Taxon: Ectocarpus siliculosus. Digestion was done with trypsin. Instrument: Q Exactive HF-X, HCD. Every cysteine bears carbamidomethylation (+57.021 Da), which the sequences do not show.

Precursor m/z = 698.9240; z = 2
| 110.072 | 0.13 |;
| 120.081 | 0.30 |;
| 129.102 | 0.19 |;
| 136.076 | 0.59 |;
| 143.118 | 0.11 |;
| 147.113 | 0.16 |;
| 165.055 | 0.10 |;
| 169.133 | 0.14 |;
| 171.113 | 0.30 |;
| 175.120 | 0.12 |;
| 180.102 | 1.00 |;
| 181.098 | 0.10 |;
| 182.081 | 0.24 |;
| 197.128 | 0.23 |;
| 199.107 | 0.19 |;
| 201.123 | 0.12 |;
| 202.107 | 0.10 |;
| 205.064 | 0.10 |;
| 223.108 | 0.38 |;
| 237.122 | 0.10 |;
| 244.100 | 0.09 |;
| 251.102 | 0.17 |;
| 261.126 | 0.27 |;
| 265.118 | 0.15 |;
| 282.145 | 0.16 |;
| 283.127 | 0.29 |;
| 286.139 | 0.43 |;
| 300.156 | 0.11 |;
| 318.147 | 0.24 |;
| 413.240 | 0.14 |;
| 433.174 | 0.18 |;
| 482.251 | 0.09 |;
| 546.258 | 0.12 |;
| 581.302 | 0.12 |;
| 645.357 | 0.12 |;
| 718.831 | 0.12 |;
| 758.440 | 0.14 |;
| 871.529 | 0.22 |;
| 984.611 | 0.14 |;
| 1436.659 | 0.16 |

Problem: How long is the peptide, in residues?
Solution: 13 amino acid residues.

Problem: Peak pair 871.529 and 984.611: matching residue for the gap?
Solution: Delta = 113.082; match: leucine or isoleucine (L/I) (residue mass 113.084).

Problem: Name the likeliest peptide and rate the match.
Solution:
* PTTLILLTNSPVK 99%

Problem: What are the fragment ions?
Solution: 147.11 is y1; 645.36 is y6; 758.44 is y7; 871.53 is y8; 984.61 is y9; 199.11 is b2; 300.16 is b3; 413.24 is b4; 129.10 is y1-H2O; 181.10 is b2-H2O; 282.15 is b3-H2O; 171.11 is a2

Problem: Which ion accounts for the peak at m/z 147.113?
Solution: The ion y1 accounts for m/z 147.113: the last residue (K), charge 1+.

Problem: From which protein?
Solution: Photosystem II oxygen evolution complex protein PsbP (Esi_0254_0023, D8LJF7), residues 128 to 140.

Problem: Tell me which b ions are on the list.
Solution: b2, b3 and b4.